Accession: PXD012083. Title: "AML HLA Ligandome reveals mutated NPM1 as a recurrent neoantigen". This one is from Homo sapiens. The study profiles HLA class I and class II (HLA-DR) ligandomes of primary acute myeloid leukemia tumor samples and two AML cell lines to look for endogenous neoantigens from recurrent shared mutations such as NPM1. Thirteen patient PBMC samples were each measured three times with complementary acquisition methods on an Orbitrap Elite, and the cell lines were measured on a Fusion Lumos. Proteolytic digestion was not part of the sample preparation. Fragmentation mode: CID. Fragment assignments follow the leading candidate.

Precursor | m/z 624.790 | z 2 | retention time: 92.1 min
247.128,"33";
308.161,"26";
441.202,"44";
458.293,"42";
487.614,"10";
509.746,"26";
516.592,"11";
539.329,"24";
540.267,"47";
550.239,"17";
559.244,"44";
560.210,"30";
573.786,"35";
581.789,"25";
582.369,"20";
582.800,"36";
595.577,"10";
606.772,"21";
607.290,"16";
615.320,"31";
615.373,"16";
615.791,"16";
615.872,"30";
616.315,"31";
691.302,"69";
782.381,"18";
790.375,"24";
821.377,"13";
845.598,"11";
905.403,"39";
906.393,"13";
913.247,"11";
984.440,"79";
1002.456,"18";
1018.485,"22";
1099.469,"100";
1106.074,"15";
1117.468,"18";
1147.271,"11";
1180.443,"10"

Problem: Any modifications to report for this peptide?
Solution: Modifications to report: none.

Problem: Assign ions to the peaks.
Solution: 247.128 is y2 | 691.302 is y6 | 790.375 is y7 | 905.403 is y8 | 1018.485 is y9 | 509.746 is y9²⁺ | 782.381 is b7 | 1002.456 is b9 | 1117.468 is b10 | 559.244 is b10²⁺ | 441.202 is b4-H2O | 540.267 is b5-H2O | 821.377 is b8-H2O | 984.440 is b9-H2O | 1099.469 is b10-H2O | 550.239 is b10-H2O²⁺ | 615.791 is prec-H2O²⁺

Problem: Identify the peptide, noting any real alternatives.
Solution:
  ETIDVHSGYDI [0.99]

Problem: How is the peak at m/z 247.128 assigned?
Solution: Ion y2 is the peak at m/z 247.128: the last 2 residues (DI), charge 1+.

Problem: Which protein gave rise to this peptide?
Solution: Methylsterol monooxygenase 1 (MSMO1, Q15800), residues 223 to 233.

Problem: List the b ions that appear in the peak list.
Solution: b7, b9 and b10.